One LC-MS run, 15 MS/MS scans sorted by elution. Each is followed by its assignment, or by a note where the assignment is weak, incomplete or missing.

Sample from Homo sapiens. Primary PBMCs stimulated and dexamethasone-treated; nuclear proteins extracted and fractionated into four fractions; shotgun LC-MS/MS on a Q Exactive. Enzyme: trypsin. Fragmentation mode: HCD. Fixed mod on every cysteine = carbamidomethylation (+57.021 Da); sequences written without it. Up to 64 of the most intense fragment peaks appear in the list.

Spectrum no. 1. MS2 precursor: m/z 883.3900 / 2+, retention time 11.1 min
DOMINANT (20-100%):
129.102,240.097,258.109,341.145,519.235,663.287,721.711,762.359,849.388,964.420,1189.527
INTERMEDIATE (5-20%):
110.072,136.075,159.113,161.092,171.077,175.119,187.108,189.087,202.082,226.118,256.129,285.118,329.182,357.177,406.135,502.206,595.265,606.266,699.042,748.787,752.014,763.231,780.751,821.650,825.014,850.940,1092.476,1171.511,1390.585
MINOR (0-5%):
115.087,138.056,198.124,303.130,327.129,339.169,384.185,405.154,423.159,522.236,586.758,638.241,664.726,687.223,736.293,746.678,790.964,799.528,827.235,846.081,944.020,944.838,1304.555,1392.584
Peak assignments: 175.12 = y1, 519.24 = y4, 606.27 = y5, 663.29 = y6, 762.36 = y7, 849.39 = y8, 964.42 = y9, 1092.48 = y10, 1189.53 = y11, 595.27 = y11++, 1304.56 = y12, 189.09 = b2, 405.15 = y3-NH3, 502.21 = y4-NH3, 1171.51 = y11-H2O, 586.76 = y11-NH3++, 171.08 = b2-H2O, 258.11 = b3-H2O, 357.18 = b4-H2O, 161.09 = a2, 159.11 = int. SV-CO, 187.11 = int. SV, 198.12 = int. PQ-CO, 226.12 = int. PQ, 341.15 = int. N(deam)PQ
Hits:
1. TSSVSN(deam)PQDSVGSPCSR	probable, 90%
2. TSSVSNPQDSVGSPCSR via the M+1 peak	unlikely, 10%
The extra dalton could be deamidation or an isotope peak.
Mods: deamidation on N6
Chemical formula: C68H112N22O31S
Precursor neutral mass: 1764.765 Da
Stretches of unproven order: T1-S2, S3-S5, P14-S16

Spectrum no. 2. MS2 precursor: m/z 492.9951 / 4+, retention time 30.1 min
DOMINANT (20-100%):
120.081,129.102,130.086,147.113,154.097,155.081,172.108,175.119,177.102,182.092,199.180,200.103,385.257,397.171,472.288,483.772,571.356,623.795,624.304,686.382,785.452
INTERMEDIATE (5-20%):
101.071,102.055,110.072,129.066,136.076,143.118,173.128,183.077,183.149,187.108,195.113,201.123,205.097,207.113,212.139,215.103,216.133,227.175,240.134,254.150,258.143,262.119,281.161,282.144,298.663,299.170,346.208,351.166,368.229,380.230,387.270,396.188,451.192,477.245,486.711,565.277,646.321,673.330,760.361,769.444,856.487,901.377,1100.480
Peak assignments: 147.11 = y1, 346.21 = y3, 623.80 = y10++, 673.33 = y11++, 216.13 = b2, 477.25 = b5, 129.10 = y1-H2O, 130.09 = y1-NH3, 258.14 = y2-NH3, 101.07 = immonium Q, 102.06 = immonium E, 110.07 = immonium H, 120.08 = immonium F
Hits:
1. SKGFGFVSFERHEDAQK	probable, 90%
Mods: none
Chemical formula: C88H129N25O27
Precursor neutral mass: 1967.951 Da
Stretches of unproven order: S1-K2, G3-G5, S8-D14, A15-Q16

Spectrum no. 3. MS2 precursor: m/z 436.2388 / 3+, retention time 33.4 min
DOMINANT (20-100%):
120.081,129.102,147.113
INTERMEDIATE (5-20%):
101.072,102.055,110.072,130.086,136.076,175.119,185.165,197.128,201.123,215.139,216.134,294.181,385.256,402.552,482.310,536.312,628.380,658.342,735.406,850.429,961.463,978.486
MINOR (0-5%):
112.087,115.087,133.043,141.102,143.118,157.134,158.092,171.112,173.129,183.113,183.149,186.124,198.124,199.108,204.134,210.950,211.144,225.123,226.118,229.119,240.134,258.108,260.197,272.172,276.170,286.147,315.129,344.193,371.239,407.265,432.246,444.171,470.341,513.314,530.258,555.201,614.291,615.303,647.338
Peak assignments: 147.11 = y1, 294.18 = y2, 407.27 = y3, 204.13 = y3++, 536.31 = y4, 735.41 = y6, 850.43 = y7, 978.49 = y8, 201.12 = b2, 129.10 = y1-H2O, 130.09 = y1-NH3, 276.17 = y2-H2O, 647.34 = y5-NH3, 961.46 = y8-NH3, 183.11 = b2-H2O, 173.13 = a2, 315.13 = int. QDA, 344.19 = int. SKQ, 444.17 = int. DAQE, 101.07 = immonium Q, 102.06 = immonium E, 120.08 = immonium F
Hits:
1. ISKQDAQELFK	confident, 99%
Mods: none
Chemical formula: C58H95N15O19
Precursor neutral mass: 1305.695 Da
Stretches of unproven order: I1-S2, A6-Q7

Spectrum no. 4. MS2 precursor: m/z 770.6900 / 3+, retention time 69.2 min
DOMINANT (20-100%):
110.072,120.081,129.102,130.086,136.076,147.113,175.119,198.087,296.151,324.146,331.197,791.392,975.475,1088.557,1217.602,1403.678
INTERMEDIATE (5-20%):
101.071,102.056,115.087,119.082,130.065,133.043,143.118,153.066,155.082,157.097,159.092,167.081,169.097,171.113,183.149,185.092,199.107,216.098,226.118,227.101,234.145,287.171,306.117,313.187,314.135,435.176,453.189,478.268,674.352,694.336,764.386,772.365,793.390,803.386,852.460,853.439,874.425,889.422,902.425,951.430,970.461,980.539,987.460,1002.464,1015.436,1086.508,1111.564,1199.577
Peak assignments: 147.11 = y1, 234.15 = y2, 331.20 = y3, 478.27 = y4, 694.34 = y6, 791.39 = y7, 951.43 = y8, 216.10 = b3, 987.46 = b10, 1086.51 = b11, 129.10 = y1-H2O, 130.09 = y1-NH3, 313.19 = y3-H2O, 157.10 = y3-H2O++, 198.09 = b3-H2O, 314.14 = int. PSE, 102.06 = immonium E, 110.07 = immonium H, 120.08 = immonium F, 133.04 = immonium C(cam)
Hits:
1. GSAVATSHFEVGNTCPSEFPSK via the M+1 peak	probable, 90%
Mods: only the fixed ones
Chemical formula: C99H149N27O35S
Precursor neutral mass: 2309.048 Da (M+1 peak)
Stretches of unproven order: G1-A3, V4-E10, G12-T14, S17-E18

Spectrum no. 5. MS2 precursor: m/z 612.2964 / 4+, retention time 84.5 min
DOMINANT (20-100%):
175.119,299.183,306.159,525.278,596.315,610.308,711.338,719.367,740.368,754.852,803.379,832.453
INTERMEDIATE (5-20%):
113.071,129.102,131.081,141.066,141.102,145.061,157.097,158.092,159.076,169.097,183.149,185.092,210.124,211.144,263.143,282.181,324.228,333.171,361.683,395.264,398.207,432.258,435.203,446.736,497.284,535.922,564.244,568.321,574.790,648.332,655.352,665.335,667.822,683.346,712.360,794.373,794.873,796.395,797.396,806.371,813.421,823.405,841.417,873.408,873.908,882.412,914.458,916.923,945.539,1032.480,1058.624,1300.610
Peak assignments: 175.12 = y1, 306.16 = y2, 435.20 = y3, 564.24 = y4, 806.37 = y6, 574.79 = y9++, 610.31 = y10++, 667.82 = y11++, 711.34 = y12++, 754.85 = y13++, 803.38 = y14++, 535.92 = y14+++, 882.41 = y16++, 299.18 = b3, 525.28 = b5, 263.14 = b5++, 596.32 = b6, 683.35 = b7, 740.37 = b8, 841.42 = b9, 158.09 = y1-NH3, 1032.48 = y8-NH3, 794.37 = y14-H2O++, 794.87 = y14-NH3++, 873.41 = y16-H2O++, 873.91 = y16-NH3++, 916.92 = y17-H2O++, 665.34 = b7-H2O, 333.17 = b7-H2O++, 361.68 = b8-H2O++, 823.41 = b9-H2O, 497.28 = a5, 568.32 = a6, 655.35 = a7, 813.42 = a9, 131.08 = int. AS-CO, 141.07 = int. AS-H2O, 141.10 = int. AP-CO, 145.06 = int. SG, 157.10 = int. PS-CO, 159.08 = int. AS, 169.10 = int. AP, 185.09 = int. PS
Hits:
1. RAAPEASGTPSSDAVSRLEEEMR	confident, 99%
Mods: none
Chemical formula: C98H164N32O39S
Precursor neutral mass: 2445.156 Da
Stretches of unproven order: R1-A3, P4-E5, V15-R17, L18-E19

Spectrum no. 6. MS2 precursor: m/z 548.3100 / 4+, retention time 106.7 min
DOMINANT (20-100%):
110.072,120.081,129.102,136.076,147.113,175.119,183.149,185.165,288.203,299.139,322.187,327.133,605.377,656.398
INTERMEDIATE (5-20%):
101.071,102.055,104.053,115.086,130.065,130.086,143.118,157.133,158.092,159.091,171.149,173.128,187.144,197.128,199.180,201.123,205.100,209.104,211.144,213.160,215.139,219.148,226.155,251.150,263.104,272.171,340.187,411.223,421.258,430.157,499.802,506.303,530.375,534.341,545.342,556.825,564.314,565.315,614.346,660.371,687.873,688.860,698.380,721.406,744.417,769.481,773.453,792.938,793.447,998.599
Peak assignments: 175.12 = y1, 288.20 = y2, 545.34 = y4, 660.37 = y5, 773.45 = y6, 998.60 = y8, 499.80 = y8++, 556.83 = y9++, 614.35 = y10++, 687.87 = y11++, 744.42 = y12++, 792.94 = y13++, 213.16 = b2, 421.26 = b4, 534.34 = b5, 605.38 = b6, 158.09 = y1-NH3, 185.17 = a2, 322.19 = int. LAH, 327.13 = int. DNP, 102.06 = immonium E, 110.07 = immonium H, 120.08 = immonium F, 793.45 = y13++ M+1
Hits:
1. VLAHLAPLFDNPKLDKELR via the M+1 peak	probable, 90%
Mods: none
Chemical formula: C101H165N27O27
Precursor neutral mass: 2189.211 Da (M+1 peak)
Stretches of unproven order: V1-L2, A3-H4, P12-K13, K16-E17

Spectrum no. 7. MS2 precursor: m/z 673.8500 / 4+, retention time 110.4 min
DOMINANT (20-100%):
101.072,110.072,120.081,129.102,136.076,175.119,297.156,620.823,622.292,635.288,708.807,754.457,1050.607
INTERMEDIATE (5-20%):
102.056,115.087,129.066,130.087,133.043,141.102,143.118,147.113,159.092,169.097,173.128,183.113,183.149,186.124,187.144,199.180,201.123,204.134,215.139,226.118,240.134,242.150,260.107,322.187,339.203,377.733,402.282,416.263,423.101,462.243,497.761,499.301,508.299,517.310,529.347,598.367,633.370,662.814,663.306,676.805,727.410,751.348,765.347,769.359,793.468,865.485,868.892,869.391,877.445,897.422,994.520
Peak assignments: 175.12 = y1, 416.26 = y3, 529.35 = y4, 754.46 = y6, 377.73 = y6++, 1050.61 = y9, 462.24 = b8++, 994.52 = b9, 497.76 = b9++, 635.29 = b11++, 708.81 = b12++, 765.35 = b13++, 865.49 = y7-NH3, 897.42 = b16-NH3++, 297.16 = int. PAQ, 339.20 = int. PQL, 423.10 = int. CDM(ox), 101.07 = immonium Q, 102.06 = immonium E, 110.07 = immonium H, 133.04 = immonium C(cam)
Hits:
1. KIEAAHCLACDM(ox)LIPAQPQLLQR	probable, 90%
Mods: oxidation on M12
Chemical formula: C115H194N34O34S3
Precursor neutral mass: 2691.371 Da
Stretches of unproven order: K1-L8, C10-D11, P15-Q17, P18-Q19, L21-Q22

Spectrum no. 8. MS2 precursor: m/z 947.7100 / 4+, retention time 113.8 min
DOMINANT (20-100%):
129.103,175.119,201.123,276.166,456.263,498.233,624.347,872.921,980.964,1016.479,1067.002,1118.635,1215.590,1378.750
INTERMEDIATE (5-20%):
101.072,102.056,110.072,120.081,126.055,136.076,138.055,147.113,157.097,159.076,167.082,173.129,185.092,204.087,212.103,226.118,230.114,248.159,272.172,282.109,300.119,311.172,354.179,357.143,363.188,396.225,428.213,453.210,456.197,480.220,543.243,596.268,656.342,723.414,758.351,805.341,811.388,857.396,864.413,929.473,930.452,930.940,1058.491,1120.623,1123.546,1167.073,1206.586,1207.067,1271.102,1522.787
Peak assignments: 175.12 = y1, 276.17 = y2, 872.92 = y13++, 980.96 = y15++, 1016.48 = y16++, 1067.00 = y17++, 1123.55 = y18++, 1167.07 = y19++, 1215.59 = y20++, 159.08 = b2, 864.41 = y13-NH3++, 1058.49 = y17-NH3++, 1206.59 = y20-H2O++, 1207.07 = y20-NH3++, 1271.10 = y21-NH3++, 596.27 = b7-H2O, 282.11 = int. PSD-H2O, 300.12 = int. PSD, 357.14 = int. PSDG, 543.24 = int. PSDGVS, 101.07 = immonium Q, 102.06 = immonium E, 110.07 = immonium H, 136.08 = immonium Y
Hits:
1. GTPSDGVSLSNLTQPSLTATDQQQQEEHYRIETR via the M+1 peak	likely, 80%
2. GTPSDGVSLSN(deam)LTQPSLTATDQQQQEEHYRIETR	unlikely, 5%
The extra dalton could be deamidation or an isotope peak.
Precursor neutral mass: 3786.811 Da (M+1 peak)
Likely also present: GGGSLGSPYPGGALVPAPPSR [z=2] - 624.35 = y6, 723.41 = y7, 1118.64 = y12, 1378.75 = y14

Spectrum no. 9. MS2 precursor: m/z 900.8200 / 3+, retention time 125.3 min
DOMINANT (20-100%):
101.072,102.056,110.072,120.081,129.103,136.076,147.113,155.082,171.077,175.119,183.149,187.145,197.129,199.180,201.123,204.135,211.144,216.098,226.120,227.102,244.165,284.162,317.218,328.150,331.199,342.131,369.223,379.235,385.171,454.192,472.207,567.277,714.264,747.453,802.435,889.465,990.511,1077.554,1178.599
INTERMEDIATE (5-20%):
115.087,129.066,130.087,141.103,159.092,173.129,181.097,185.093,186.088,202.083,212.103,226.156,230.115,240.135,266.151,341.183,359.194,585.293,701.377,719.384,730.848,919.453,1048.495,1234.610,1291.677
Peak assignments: 147.11 = y1, 244.17 = y2, 331.20 = y3, 802.44 = y8, 889.47 = y9, 990.51 = y10, 1077.55 = y11, 1178.60 = y12, 1291.68 = y13, 201.12 = b2, 129.10 = y1-H2O, 130.09 = y1-NH3, 226.16 = y2-H2O, 284.16 = b3-H2O, 173.13 = a2, 101.07 = immonium Q
Hits:
1. ISTVAVQSVNAGAPLITSTSPTTATSPK via the M+1 peak	probable, 85%
Mods: none
Chemical formula: C116H199N31O42
Precursor neutral mass: 2699.438 Da (M+1 peak)
Stretches of unproven order: I1-S2, T3-L15, P21-T25

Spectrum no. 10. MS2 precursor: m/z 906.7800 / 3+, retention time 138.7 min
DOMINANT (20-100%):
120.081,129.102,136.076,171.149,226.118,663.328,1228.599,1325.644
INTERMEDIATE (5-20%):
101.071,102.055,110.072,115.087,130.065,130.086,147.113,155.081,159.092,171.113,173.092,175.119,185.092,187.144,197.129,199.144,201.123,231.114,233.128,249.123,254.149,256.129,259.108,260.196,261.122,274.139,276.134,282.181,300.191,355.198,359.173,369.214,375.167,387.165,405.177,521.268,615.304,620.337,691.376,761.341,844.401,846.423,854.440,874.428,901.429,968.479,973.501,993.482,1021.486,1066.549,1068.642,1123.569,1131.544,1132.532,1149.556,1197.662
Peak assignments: 175.12 = y1, 521.27 = y5, 620.34 = y6, 691.38 = y7, 854.44 = y8, 968.48 = y9, 1131.54 = y10, 1228.60 = y11, 1325.64 = y12, 663.33 = y12++, 405.18 = b4, 1149.56 = b21++, 259.11 = b2-H2O, 387.17 = b4-H2O, 102.06 = a1, 249.12 = a2, 155.08 = int. TA-H2O, 171.11 = int. AV, 173.09 = int. TA, 185.09 = int. SP, 201.12 = int. VT, 226.12 = int. PQ, 233.13 = int. PY-CO, 261.12 = int. PY, 276.13 = int. FGA, 375.17 = int. PYN, 101.07 = immonium Q, 120.08 = immonium F, 136.08 = immonium Y
Hits:
1. EFGAVSKVDFSPQPPYNYAVTASSR via the M+1 peak	probable, 90%
Mods: none
Chemical formula: C123H181N31O39
Precursor neutral mass: 2717.318 Da (M+1 peak)
Stretches of unproven order: E1-A4, V5-Q13, A22-S24

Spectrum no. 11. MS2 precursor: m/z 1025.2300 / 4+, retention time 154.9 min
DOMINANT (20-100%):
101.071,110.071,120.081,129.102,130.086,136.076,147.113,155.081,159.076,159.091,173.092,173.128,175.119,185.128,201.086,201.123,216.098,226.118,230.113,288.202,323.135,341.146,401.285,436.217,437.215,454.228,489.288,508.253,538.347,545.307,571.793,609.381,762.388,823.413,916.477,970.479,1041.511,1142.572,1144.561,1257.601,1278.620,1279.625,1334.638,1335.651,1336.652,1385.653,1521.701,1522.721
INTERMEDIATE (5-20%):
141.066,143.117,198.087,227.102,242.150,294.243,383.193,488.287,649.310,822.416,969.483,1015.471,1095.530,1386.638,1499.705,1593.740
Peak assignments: 175.12 = y1, 288.20 = y2, 401.29 = y3, 538.35 = y4, 609.38 = y5, 916.48 = y7, 1142.57 = y9, 571.79 = y9++, 1257.60 = y10, 1385.65 = y11, 1499.71 = y27++, 201.09 = b2, 341.15 = b4-H2O, 454.23 = b5-H2O, 1335.65 = b13-H2O, 1336.65 = b13-NH3, 1521.70 = b15-H2O, 173.09 = a2, 141.07 = int. AS-H2O, 155.08 = int. PG, 159.08 = int. AS, 173.13 = int. SL-CO, 185.13 = int. AL, 198.09 = int. QS-H2O, 201.12 = int. SL, 216.10 = int. QS, 227.10 = int. PE, 230.11 = int. TQ, 242.15 = int. LQ, 101.07 = immonium Q, 110.07 = immonium H, 120.08 = immonium F
Hits:
1. EAASLLEAGEERPGEQSQ(deam)GTQSQGSALQDPECFAHLLR	unlikely, 20%
2. EAASLLEAGEERPGEQ(deam)SQGTQSQGSALQDPECFAHLLR	unlikely, 15%
3. EAASLLEAGEERPGEQSQGTQ(deam)SQGSALQDPECFAHLLR	unlikely, 15%
4. EAASLLEAGEERPGEQSQGTQSQ(deam)GSALQDPECFAHLLR	unlikely, 15%
Too few site-determining ions to place the modification firmly.
Precursor neutral mass: 4096.891 Da

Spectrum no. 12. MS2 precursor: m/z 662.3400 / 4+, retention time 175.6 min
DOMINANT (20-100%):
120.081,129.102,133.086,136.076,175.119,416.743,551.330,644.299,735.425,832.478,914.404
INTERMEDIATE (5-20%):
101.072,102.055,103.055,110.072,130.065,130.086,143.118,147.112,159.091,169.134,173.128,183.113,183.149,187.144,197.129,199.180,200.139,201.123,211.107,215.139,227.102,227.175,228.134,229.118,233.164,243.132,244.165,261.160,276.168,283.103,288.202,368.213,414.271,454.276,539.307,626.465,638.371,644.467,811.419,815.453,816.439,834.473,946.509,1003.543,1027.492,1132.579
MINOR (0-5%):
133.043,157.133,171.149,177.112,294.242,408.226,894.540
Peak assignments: 175.12 = y1, 288.20 = y2, 539.31 = y4, 638.37 = y5, 735.43 = y6, 368.21 = y6++, 832.48 = y7, 416.74 = y7++, 946.51 = y8, 1003.54 = y9, 1132.58 = y10, 914.40 = b7, 1027.49 = b8, 815.45 = y7-NH3, 408.23 = y7-NH3++, 169.13 = int. PV-CO, 197.13 = int. PV, 200.14 = int. LN-CO, 201.12 = int. DL-CO, 215.14 = int. LE-CO, 228.13 = int. LN, 229.12 = int. DL, 233.16 = int. LF-CO, 243.13 = int. LE, 261.16 = int. LF, 102.06 = immonium E, 110.07 = immonium H, 120.08 = immonium F, 133.04 = immonium C(cam), 136.08 = immonium Y
Hits:
1. KVCFTYDLFLNLEGNPPVNHLR	probable, 90%
Mods: only the fixed ones
Chemical formula: C121H184N32O33S
Precursor neutral mass: 2645.331 Da
Stretches of unproven order: K1-D7, F9-L12, N19-H20

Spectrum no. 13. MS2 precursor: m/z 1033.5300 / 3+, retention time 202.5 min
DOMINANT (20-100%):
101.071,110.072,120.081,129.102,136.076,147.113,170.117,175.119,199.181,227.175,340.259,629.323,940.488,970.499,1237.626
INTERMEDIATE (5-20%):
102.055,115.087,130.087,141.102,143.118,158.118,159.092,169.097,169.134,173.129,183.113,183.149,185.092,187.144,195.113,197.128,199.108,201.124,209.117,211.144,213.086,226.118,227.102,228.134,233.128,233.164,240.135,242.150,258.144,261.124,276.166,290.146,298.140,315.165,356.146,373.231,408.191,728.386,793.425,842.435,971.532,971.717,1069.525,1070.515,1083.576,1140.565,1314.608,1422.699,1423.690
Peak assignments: 175.12 = y1, 290.15 = y2, 195.11 = y3++, 793.43 = y6, 940.49 = y7, 1069.53 = y8, 1140.57 = y9, 1237.63 = y10, 1422.70 = y13, 227.18 = b2, 340.26 = b3, 1314.61 = y24-NH3++, 970.50 = b19-H2O++, 199.18 = a2, 141.10 = int. AP-CO, 169.10 = int. AP, 226.12 = int. GAP, 228.13 = int. VQ, 240.14 = int. APA, 242.15 = int. LQ, 298.14 = int. PAE, 101.07 = immonium Q, 102.06 = immonium E, 110.07 = immonium H, 120.08 = immonium F, 136.08 = immonium Y, 1423.69 = y13 M+1
Hits:
1. LLLLQDCGVHVQVAEGGAPAEFYLQVDR via the M+1 peak	likely, 80%
Precursor neutral mass: 3097.568 Da (M+1 peak)

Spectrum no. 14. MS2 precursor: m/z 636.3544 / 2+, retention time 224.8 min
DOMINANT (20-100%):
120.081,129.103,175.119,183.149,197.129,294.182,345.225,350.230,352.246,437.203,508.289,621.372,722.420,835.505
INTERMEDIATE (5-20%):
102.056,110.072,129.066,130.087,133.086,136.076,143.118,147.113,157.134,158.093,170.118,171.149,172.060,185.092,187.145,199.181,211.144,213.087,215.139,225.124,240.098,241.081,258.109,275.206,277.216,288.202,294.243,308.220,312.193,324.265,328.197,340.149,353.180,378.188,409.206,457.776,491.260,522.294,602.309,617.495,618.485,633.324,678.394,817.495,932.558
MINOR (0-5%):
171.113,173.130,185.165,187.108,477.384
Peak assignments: 175.12 = y1, 288.20 = y2, 345.23 = y3, 508.29 = y4, 621.37 = y5, 722.42 = y6, 835.51 = y7, 932.56 = y8, 225.12 = b2, 340.15 = b3, 437.20 = b4, 158.09 = y1-NH3, 328.20 = y3-NH3, 491.26 = y4-NH3, 817.50 = y7-H2O, 457.78 = y8-H2O++, 633.32 = b6-H2O, 197.13 = a2, 409.21 = a4, 143.12 = int. GI-CO, 171.11 = int. GI, 183.15 = int. PL-CO, 185.09 = int. DP-CO, 187.15 = int. LT-CO, 211.14 = int. PL, 213.09 = int. DP, 215.14 = int. LT, 294.18 = int. PLT-H2O, 312.19 = int. PLT, 136.08 = immonium Y
Hits:
1. (pyro)-QLDPLTIYGIR	confident, 99%
Mods: cyclisation to pyroglutamate on the N-terminus
Chemical formula: C59H94N14O17
Precursor neutral mass: 1270.694 Da
Stretches of unproven order: Q1-L2

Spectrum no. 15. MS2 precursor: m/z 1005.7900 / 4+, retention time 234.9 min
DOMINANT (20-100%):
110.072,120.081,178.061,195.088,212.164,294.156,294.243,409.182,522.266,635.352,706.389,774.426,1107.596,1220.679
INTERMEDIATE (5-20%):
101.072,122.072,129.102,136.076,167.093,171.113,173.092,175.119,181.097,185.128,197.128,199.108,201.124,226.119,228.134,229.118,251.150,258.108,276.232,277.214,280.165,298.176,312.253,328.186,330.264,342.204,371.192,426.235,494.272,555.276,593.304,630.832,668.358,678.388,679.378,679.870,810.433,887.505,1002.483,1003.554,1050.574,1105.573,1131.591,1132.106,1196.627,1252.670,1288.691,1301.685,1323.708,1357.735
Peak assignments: 175.12 = y1, 774.43 = y6, 887.51 = y7, 1050.57 = y8, 1107.60 = y9, 1220.68 = y10, 1357.74 = y11, 679.38 = y11++, 1252.67 = y21++, 1323.71 = y23++, 195.09 = b2, 294.16 = b3, 409.18 = b4, 522.27 = b5, 635.35 = b6, 706.39 = b7, 1003.55 = b10, 630.83 = b12++, 167.09 = a2, 494.27 = a5, 171.11 = int. LG, 181.10 = int. PT-H2O, 185.13 = int. LA, 199.11 = int. PT, 201.12 = int. TV, 228.13 = int. VQ, 229.12 = int. DI, 251.15 = int. LH, 258.11 = int. QE, 280.17 = int. PTV-H2O, 298.18 = int. PTV, 328.19 = int. VDI, 342.20 = int. DIL, 371.19 = int. QEL, 426.24 = int. PTVQ, 555.28 = int. PTVQE, 668.36 = int. PTVQEL, 101.07 = immonium Q, 110.07 = immonium H, 120.08 = immonium F, 136.08 = immonium Y
Hits:
1. GHVDILAPTVQELAALEKEAQTSFLHLGYLPNQLFR via the M+1 peak	probable, 90%
Mods: none
Chemical formula: C184H288N48O53
Precursor neutral mass: 4019.131 Da (M+1 peak)
Stretches of unproven order: G1-H2, P8-V10, Q11-E12, L16-L25, P31-F35